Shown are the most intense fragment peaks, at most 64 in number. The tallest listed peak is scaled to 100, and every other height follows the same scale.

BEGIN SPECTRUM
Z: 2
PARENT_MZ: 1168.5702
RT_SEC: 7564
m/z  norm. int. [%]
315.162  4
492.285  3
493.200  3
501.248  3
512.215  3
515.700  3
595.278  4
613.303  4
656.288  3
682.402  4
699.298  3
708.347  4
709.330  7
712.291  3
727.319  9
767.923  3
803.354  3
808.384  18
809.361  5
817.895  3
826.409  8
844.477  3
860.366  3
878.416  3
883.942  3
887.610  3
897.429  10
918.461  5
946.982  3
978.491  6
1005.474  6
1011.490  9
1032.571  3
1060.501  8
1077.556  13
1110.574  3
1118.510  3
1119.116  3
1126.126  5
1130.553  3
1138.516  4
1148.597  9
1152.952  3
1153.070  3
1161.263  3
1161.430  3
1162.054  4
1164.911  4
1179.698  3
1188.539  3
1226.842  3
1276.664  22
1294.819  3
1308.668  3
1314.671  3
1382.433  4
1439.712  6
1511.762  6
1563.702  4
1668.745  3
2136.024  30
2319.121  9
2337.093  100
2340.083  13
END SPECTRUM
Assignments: 315.16 (b3) | 595.28 (y5) | 656.29 (b6) | 708.35 (y6) | 727.32 (b7) | 808.38 (b8-H2O) | 809.36 (b8-NH3) | 826.41 (b8) | 897.43 (b9) | 978.49 (y9) | 1011.49 (y20²⁺) | 1060.50 (b10) | 1077.56 (y10) | 1148.60 (y11) | 1188.54 (b12) | 1276.66 (y13) | 1439.71 (y14) | 2136.02 (y21)
Possible peptides:
1. SINPDEAVAYGAAVQAAILM[Dioxidation]GDK | 80%
Precursor neutral mass: 2335.126 Da

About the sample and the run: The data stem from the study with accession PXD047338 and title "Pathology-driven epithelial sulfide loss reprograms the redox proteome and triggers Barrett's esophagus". The biological material was derived from Homo sapiens. Experimental condition: material: esophageal biopsy. The protease here was trypsin. Instrument | timsTOF Pro 2.